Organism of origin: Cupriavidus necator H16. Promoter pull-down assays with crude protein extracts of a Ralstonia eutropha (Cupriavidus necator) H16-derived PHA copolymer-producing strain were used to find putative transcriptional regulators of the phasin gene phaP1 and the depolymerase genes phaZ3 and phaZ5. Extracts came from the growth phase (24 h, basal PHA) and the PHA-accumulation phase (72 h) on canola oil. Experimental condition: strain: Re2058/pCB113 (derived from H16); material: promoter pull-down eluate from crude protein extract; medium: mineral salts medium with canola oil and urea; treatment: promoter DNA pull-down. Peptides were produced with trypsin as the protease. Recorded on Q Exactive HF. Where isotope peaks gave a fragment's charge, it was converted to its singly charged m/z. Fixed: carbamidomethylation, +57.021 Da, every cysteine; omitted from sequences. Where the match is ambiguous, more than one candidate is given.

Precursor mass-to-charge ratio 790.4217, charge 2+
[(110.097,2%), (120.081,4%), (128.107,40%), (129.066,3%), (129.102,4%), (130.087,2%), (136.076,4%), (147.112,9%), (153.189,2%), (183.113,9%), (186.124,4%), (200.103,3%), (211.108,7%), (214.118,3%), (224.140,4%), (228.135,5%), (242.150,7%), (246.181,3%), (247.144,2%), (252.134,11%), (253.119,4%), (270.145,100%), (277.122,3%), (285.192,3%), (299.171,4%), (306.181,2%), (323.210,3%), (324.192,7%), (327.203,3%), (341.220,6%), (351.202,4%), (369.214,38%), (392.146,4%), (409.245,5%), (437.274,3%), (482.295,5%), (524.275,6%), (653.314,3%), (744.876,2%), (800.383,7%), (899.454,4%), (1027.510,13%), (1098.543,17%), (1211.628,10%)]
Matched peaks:
ion	m/z
y1	147.11
y2	246.18
y3	409.25
y4	524.28
y5	653.31
y6	800.38
y7	899.45
y9	1027.51
y10	1098.54
y11	1211.63
b2	270.15
b3	369.21
b4	482.30
y1-H2O	129.10
y1-NH3	130.09
b2-H2O	252.13
b2-NH3	253.12
b3-H2O	351.20
a1	128.11
a2	242.15
a3	341.22
internal AG	129.07
internal NV-CO	186.12
internal AGA	200.10
internal NV	214.12
internal GAV	228.14
internal VF	247.14
internal AGAV	299.17
internal NVL	327.20
internal FED	392.15
imm(F)	120.08
imm(Y)	136.08
Ranking: {"[Acetyl]-LNVLAGAVFEDYVK": "85%"}
Modified residues: acetylation on the N-terminus; Formula: C74H114N16O22; Calculated mass: 1578.8294 Da; Mass error: -0.3 ppm; Cleavages seen: 11 of 13; Species: Cupriavidus necator; Neutral mass: 1578.829 Da; Order not shown by the fragments: L1-N2, G6-A7